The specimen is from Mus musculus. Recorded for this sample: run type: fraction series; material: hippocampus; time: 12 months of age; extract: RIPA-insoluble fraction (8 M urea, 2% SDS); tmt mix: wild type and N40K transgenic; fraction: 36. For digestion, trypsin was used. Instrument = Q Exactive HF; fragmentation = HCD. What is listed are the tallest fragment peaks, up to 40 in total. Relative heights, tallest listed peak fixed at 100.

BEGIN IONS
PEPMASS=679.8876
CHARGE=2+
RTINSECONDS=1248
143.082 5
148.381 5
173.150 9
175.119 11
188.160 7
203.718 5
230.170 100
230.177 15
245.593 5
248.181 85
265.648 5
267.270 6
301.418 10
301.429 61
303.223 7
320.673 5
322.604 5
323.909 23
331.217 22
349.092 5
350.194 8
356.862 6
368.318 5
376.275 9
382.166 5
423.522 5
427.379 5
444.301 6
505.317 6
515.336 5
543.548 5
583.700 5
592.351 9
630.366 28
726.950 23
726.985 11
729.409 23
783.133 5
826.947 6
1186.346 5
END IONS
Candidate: [TMT6plex]-TIADHSEK[TMT6plex]
Certainty: 99%
Matched intensity: 37%; Bond coverage: 7 of 7; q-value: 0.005; Source protein: Rho GTPase-activating protein 23 (Arhgap23, Q69ZH9); Position in protein: 1037-1044; Taxon: Mus musculus; Neutral mass: 1357.761 Da
Fragment assignments:
tag ion 230.17
b4 630.37
y4 729.41
b1 331.22
y1 376.28
y3 592.35
a1 303.22
y2 505.32
b2 444.30
b3 515.34